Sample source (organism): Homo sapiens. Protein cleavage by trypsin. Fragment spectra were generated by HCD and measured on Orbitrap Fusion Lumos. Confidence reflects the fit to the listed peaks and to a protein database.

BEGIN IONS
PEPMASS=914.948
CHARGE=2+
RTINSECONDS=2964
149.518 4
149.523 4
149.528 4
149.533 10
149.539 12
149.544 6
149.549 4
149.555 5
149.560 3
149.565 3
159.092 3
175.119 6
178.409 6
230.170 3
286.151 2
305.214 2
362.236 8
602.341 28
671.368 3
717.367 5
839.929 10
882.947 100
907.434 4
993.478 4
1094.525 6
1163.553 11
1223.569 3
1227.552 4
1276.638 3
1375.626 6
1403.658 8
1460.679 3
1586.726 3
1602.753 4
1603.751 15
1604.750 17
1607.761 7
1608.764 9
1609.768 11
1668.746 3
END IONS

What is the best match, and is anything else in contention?
* (+304.21)-GPM(+15.99)ETFEDLWQR (confident, 99%)

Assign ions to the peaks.
175.119 y1, 602.341 y4, 717.367 y5, 993.478 y7, 1094.525 y8, 1223.569 y9, 362.236 b1, 1227.552 b8, 286.151 y2-NH3, 1403.658 y11-CH4SO, 671.368 b4-CH4SO, 1163.553 b8-CH4SO, 1276.638 b9-CH4SO, 882.947 parent-CH4SO++, 159.092 Imm-W, 305.214 whole tag

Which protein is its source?
Coiled-coil domain-containing glutamate-rich protein 2 (CCER2, I3L3R5), residues 146 to 157.

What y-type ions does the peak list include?
y1, y4, y5, y7, y8 and y9.

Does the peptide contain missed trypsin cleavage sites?
No.